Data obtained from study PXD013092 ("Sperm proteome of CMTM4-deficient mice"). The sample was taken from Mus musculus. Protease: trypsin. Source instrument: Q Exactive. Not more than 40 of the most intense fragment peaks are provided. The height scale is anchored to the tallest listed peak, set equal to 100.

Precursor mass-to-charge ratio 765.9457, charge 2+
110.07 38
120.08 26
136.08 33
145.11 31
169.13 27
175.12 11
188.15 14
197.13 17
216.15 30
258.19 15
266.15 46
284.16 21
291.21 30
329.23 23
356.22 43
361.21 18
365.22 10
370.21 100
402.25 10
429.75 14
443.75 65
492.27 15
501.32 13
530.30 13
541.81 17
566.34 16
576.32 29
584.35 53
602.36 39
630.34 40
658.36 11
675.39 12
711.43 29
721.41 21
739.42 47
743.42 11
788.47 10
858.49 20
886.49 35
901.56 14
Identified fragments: 630.34 b4+, 145.11 whole tag, 291.21 y1+, 216.15 b1+, 329.23 b2+, 901.56 y6+, 188.15 a1+, 530.30 y3-NH3+, 675.39 y4+, 658.36 y4-NH3+, 743.42 b5+, 788.47 y5+, 402.25 y2-NH3+
Proposed sequence: [iTRAQ4plex]-AIWDLLQQQK[iTRAQ4plex] (secure)
Elemental formula: C65[13C]6H115N17[15N]2O18
Monoisotopic mass: 1529.8809 Da
Mass error: -2.7 ppm
Explained intensity: 23%
Backbone bonds with an ion: 6 of 9
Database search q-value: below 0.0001